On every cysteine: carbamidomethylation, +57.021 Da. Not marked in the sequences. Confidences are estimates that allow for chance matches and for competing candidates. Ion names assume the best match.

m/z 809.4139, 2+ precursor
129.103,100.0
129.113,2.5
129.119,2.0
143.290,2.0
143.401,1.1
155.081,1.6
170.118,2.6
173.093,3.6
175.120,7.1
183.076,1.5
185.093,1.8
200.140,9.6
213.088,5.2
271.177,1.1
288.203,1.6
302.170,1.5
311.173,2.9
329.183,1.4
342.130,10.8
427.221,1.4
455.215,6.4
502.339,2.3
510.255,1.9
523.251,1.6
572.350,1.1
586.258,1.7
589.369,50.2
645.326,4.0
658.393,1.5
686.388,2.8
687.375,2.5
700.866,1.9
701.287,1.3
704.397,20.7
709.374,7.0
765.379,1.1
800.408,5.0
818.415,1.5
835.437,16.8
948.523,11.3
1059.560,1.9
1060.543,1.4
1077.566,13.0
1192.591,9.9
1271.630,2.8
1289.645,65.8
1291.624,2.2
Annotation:
1289.645 y10
589.369 y4
704.397 y5
835.437 y6
1077.566 y8
948.523 y7
342.130 internal PDE
1192.591 y9
200.140 internal AK
175.120 y1
709.374 y11++
455.215 internal PDEL
213.088 internal PD
800.408 prec-H2O++
645.326 y10++
173.093 a2
311.173 b3-H2O
686.388 y5-H2O
1271.630 y10-H2O
129.113 Imm-R
687.375 y5-NH3
502.339 y3
700.866 y11-NH3++
1059.560 y8-H2O
185.093 internal PD-CO
586.258 internal PDELM
288.203 y2
523.251 b5-H2O
183.076 b2-H2O
302.170 internal SK(hib)
818.415 y6-NH3
1060.543 y8-NH3
329.183 b3
701.287 internal PDELMD
271.177 y2-NH3
765.379 b7-H2O
Proposed sequence: EAKPDELMDSK(hib)LR, 0.90
Chemical formula: C68H116N18O25S
Theoretical neutral mass: 1616.8080 Da
Backbone bonds with an ion: 11 of 12
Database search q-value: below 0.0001
Species: Mus musculus
Measured neutral mass: 1616.813 Da
Order not fixed by the main ion series: E1-A2

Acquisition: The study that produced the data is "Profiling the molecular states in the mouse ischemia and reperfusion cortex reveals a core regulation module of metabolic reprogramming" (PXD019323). The sample was sourced from Mus musculus. Protease: trypsin. MS/MS on Q Exactive Plus, fragmentation by HCD.